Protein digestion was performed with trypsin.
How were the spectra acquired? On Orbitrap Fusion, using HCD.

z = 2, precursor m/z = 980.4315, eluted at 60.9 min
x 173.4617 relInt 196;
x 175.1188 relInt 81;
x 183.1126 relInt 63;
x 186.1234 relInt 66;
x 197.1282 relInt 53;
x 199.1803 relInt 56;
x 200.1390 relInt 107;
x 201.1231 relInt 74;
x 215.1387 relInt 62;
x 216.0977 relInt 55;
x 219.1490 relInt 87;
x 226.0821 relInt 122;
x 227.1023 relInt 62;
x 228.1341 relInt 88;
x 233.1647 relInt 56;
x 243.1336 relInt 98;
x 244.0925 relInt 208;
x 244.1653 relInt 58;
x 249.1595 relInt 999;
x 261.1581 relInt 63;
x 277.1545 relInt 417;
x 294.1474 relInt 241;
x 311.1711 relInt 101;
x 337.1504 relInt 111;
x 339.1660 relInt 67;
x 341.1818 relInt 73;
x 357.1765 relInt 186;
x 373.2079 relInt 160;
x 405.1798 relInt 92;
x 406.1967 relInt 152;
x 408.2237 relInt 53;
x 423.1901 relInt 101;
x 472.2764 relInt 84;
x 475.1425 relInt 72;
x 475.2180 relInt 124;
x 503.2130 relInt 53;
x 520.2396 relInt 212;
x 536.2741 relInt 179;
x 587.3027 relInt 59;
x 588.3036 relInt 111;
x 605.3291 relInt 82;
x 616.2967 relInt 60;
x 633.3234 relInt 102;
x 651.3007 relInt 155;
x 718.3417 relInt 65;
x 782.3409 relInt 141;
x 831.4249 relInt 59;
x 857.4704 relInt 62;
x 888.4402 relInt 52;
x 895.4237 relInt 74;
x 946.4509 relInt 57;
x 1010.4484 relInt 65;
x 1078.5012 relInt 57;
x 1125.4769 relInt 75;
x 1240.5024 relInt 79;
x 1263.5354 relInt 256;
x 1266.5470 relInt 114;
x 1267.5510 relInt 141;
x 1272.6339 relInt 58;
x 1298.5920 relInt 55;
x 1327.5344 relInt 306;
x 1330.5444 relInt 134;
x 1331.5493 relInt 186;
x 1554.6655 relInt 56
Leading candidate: YIENISDDDIMDLEM(ox)K, 99%
Monoisotopic mass: 1958.8489 Da
Precursor mass error: -0.2 ppm
Explained intensity: 69%
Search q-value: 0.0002
Ion assignments:
x 173.4617 relInt 196 assignment ?;
x 175.1188 relInt 81 assignment ?;
x 183.1126 relInt 63 assignment internal IS-H2O;
x 186.1234 relInt 66 assignment ?;
x 197.1282 relInt 53 assignment ?;
x 199.1803 relInt 56 assignment ?;
x 200.1390 relInt 107 assignment internal NI-CO;
x 201.1231 relInt 74 assignment internal IS;
x 215.1387 relInt 62 assignment internal IE-CO;
x 216.0977 relInt 55 assignment internal EN-CO;
x 219.1490 relInt 87 assignment ?;
x 226.0821 relInt 122 assignment internal EN-H2O;
x 227.1023 relInt 62 assignment ?;
x 228.1341 relInt 88 assignment internal NI;
x 233.1647 relInt 56 assignment ?;
x 243.1336 relInt 98 assignment internal IE;
x 244.0925 relInt 208 assignment internal EN;
x 244.1653 relInt 58 assignment ?;
x 249.1595 relInt 999 assignment a2;
x 261.1581 relInt 63 assignment ?;
x 277.1545 relInt 417 assignment b2;
x 294.1474 relInt 241 assignment y2;
x 311.1711 relInt 101 assignment ?;
x 337.1504 relInt 111 assignment ?;
x 339.1660 relInt 67 assignment internal IEN-H2O;
x 341.1818 relInt 73 assignment ?;
x 357.1765 relInt 186 assignment internal IEN;
x 373.2079 relInt 160 assignment ?;
x 405.1798 relInt 92 assignment y3-H2O;
x 406.1967 relInt 152 assignment b3;
x 408.2237 relInt 53 assignment ?;
x 423.1901 relInt 101 assignment y3;
x 472.2764 relInt 84 assignment y4-CH4SO;
x 475.1425 relInt 72 assignment ?;
x 475.2180 relInt 124 assignment ?;
x 503.2130 relInt 53 assignment b4-NH3;
x 520.2396 relInt 212 assignment b4;
x 536.2741 relInt 179 assignment y4;
x 587.3027 relInt 59 assignment y5-CH4SO;
x 588.3036 relInt 111 assignment ?;
x 605.3291 relInt 82 assignment a5;
x 616.2967 relInt 60 assignment b5-NH3;
x 633.3234 relInt 102 assignment b5;
x 651.3007 relInt 155 assignment y5;
x 718.3417 relInt 65 assignment y6-CH4SO;
x 782.3409 relInt 141 assignment y6;
x 831.4249 relInt 59 assignment y7-CH4SO;
x 857.4704 relInt 62 assignment ?;
x 888.4402 relInt 52 assignment ?;
x 895.4237 relInt 74 assignment y7;
x 946.4509 relInt 57 assignment y8-CH4SO;
x 1010.4484 relInt 65 assignment y8;
x 1078.5012 relInt 57 assignment ?;
x 1125.4769 relInt 75 assignment y9;
x 1240.5024 relInt 79 assignment y10;
x 1263.5354 relInt 256 assignment y11-CH4SO;
x 1266.5470 relInt 114 assignment ?;
x 1267.5510 relInt 141 assignment ?;
x 1272.6339 relInt 58 assignment ?;
x 1298.5920 relInt 55 assignment ?;
x 1327.5344 relInt 306 assignment y11;
x 1330.5444 relInt 134 assignment ?;
x 1331.5493 relInt 186 assignment ?;
x 1554.6655 relInt 56 assignment y13